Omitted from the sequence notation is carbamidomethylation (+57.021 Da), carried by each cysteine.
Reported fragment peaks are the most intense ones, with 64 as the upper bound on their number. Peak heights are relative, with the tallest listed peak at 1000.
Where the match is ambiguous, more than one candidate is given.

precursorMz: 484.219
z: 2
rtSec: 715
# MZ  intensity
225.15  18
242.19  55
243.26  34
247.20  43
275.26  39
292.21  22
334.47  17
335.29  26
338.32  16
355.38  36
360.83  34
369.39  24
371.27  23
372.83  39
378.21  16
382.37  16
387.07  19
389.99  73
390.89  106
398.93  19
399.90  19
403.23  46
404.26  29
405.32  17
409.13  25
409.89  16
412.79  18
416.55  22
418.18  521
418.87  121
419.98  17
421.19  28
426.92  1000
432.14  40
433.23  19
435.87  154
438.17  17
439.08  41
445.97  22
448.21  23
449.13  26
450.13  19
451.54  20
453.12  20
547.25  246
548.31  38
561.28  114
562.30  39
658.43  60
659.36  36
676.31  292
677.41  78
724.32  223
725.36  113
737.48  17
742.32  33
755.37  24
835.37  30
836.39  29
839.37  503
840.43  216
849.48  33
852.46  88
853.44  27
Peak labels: y4 at 547.25 | y5 at 676.31 | y6 at 839.37 | b2 at 292.21 | b3 at 421.19 | b6 at 852.46 | b6²⁺ at 426.92 | y5-H2O at 658.43 | b2-NH3 at 275.26 | b3-H2O at 403.23 | b6-NH3 at 835.37 | y4 M+1 at 548.31 | y5 M+1 at 677.41 | y6 M+1 at 840.43 | b6 M+1 at 853.44
Peptide candidates:
#1 KYECRDP (prob. 0.99)
Modifications: only the fixed ones
Molecular formula: C40H62N12O14S
Intensity explained: 52%
Bond coverage: 4 of 6
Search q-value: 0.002
Protein match: Thrombospondin-1 (THBS1, P07996)
Residues: 1164-1170
Protein's organism: Homo sapiens
Observed mass: 966.423 Da
Order taken from the database: C4-D6

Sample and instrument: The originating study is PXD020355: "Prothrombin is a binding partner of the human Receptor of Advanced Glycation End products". Taxon: Homo sapiens. The study searched for new binding partners of the receptor for advanced glycation end products (RAGE) in human plasma. It used pull-down assays with the RAGE ectodomain, separated the bound proteins by SDS-PAGE, and identified excised gel bands by LC-MS/MS. Each run is one gel spot or band from a pull-down experiment. Conditions of this sample: material: plasma; extract: pull-down eluate, SDS-PAGE gel band, trypsin and chymotrypsin in-gel digest; fraction: gel spot 35. The digest was prepared with chymotrypsin. MS instrument: LTQ Orbitrap | fragmentation: CID. Fragment m/z values are accurate only to about 0.5.